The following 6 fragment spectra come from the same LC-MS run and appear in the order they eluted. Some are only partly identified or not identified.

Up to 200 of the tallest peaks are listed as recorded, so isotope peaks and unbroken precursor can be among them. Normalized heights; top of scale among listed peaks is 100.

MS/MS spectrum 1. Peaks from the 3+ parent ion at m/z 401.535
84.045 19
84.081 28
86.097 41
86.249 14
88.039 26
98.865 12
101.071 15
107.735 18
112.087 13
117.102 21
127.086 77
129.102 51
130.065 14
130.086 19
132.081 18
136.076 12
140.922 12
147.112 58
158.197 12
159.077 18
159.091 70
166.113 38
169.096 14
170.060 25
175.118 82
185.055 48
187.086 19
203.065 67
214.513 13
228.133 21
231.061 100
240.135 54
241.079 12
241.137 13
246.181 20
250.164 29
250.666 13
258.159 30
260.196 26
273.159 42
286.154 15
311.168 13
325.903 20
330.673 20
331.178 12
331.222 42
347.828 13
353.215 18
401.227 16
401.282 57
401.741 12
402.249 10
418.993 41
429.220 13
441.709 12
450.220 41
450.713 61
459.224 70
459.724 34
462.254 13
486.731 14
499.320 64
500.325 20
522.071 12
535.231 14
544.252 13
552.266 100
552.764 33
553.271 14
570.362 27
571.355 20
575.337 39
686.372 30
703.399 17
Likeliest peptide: VWQEDVDRR, high, 99%
Molecular formula: C51H79N17O17
Calculated monoisotopic mass: 1201.5840 Da
Measured neutral mass: 1201.583 Da
Matched peaks:
552.266  y8 2+
175.118  y1
459.224  y7 2+
159.091  imm W
450.713  y7-NH3 2+
331.222  y2
273.159  y4 2+
450.220  y7-H2O 2+
166.113  y2 2+
459.724  y7 2+ iso1
552.764  y8 2+ iso1
258.159  a2
88.039  imm D
330.673  y5 2+
84.045  imm E-H2O
101.071  imm Q
286.154  b2
429.220  y3-NH3
112.087  imm R-NH3
331.178  y5 2+ iso1

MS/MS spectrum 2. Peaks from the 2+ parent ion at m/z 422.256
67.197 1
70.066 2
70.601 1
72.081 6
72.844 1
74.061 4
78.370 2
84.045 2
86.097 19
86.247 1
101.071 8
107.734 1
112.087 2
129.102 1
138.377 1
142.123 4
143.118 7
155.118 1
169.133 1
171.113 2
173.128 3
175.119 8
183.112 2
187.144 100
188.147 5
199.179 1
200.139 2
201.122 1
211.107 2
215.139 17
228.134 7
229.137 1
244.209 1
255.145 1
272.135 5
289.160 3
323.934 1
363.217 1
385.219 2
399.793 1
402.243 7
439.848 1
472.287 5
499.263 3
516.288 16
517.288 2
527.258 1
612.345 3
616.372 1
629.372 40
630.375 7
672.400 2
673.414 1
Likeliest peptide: TILNINR, high, 99%
Molecular formula: C36H66N12O11
Calculated monoisotopic mass: 842.4974 Da
Measured neutral mass: 842.497 Da
Matched peaks:
187.144  a2
629.372  y5
86.097  imm L/I
215.139  b2
516.288  y4
175.119  y1
402.243  y3
630.375  y5 iso1
228.134  internal-LN
188.147  a2 iso1
272.135  y2-NH3
74.061  a1
289.160  y2
612.345  y5-NH3
499.263  y4-NH3
200.139  internal-LN-CO
517.288  y4 iso1
112.087  imm R-NH3
385.219  y3-NH3
363.217  y6-NH3 2+
229.137  internal-LN iso1

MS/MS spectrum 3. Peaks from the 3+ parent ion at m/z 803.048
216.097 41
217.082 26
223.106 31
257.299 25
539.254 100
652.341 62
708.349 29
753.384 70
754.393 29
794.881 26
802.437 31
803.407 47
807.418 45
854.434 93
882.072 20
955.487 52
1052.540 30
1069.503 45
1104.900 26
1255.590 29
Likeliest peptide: SYKVTEVSEEGENTTTISNYR, fairly high, 90%
Molecular formula: C101H159N27O41
Calculated monoisotopic mass: 2406.1187 Da
Measured neutral mass: 2406.122 Da
Matched peaks:
539.254  y4
854.434  y7
753.384  y6
652.341  y5
955.487  y8
807.418  b7
1069.503  y9
216.097  internal-NT
223.106  a2
754.393  y6 iso1
1255.590  y11
708.349  b6
217.082  internal-SE

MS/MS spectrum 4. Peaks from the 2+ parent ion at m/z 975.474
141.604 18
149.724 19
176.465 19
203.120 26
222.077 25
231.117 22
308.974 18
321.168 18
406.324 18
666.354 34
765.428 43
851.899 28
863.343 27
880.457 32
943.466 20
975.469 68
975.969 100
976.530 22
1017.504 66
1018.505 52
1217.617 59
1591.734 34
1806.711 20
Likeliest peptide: MVQSDTASIHDVTVQYR, fairly high, 90%
Molecular formula: C82H132N24O29S
Calculated monoisotopic mass: 1948.9313 Da
Measured neutral mass: 1948.933 Da
Matched peaks:
975.969  precursor 2+ iso1
975.469  precursor 2+
1017.504  y8
1217.617  y10
1018.505  y8 iso1
765.428  y6
666.354  y5
880.457  y7
851.899  y15-NH3 2+
203.120  a2
231.117  b2

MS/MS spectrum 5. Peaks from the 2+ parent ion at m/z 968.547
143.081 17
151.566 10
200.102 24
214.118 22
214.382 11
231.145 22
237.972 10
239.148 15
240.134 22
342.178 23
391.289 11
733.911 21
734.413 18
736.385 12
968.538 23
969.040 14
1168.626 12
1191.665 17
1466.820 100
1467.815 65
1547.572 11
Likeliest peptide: AAAQKPPTQAQITQLIEK, low, 60%; alternatively other, low, 40%
Measured neutral mass: 1935.079 Da
Matched peaks:
1466.820  y13
1467.815  y13 iso1
200.102  internal-AQ
342.178  b4
214.118  b3
733.911  y13 2+
734.413  y13 2+ iso1
143.081  b2

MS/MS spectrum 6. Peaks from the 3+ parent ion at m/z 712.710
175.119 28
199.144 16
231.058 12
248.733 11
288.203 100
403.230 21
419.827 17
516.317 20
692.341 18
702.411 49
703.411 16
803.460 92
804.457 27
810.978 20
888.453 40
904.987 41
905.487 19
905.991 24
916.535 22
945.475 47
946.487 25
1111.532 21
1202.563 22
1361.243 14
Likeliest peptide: EPTPERPVGPC(+57.02)ITSVLDLR, fairly high, 90%
Molecular formula: C92H154N26O30S
Calculated monoisotopic mass: 2135.1045 Da
Measured neutral mass: 2135.108 Da
Matched peaks:
288.203  y2
803.460  y7
702.411  y6
945.475  b9-H2O
904.987  y16 2+
888.453  b8-H2O
175.119  y1
804.457  y7 iso1
905.991  y16 2+ iso2
916.535  y8
1202.563  b11-H2O
403.230  y3
516.317  y4
905.487  y16 2+ iso1
692.341  b6-H2O
703.411  y6 iso1

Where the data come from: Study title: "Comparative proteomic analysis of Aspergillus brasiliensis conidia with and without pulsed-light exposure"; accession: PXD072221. The origin of the sample is Aspergillus brasiliensis CBS 101740. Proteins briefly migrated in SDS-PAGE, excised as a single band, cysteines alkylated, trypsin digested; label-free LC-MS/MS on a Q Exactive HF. Recorded for this sample: strain: CBS 101740; material: conidia; treatment: pulsed light; dose: 1.24 J/cm2. Proteins were proteolysed with trypsin. Data were collected on Q Exactive HF.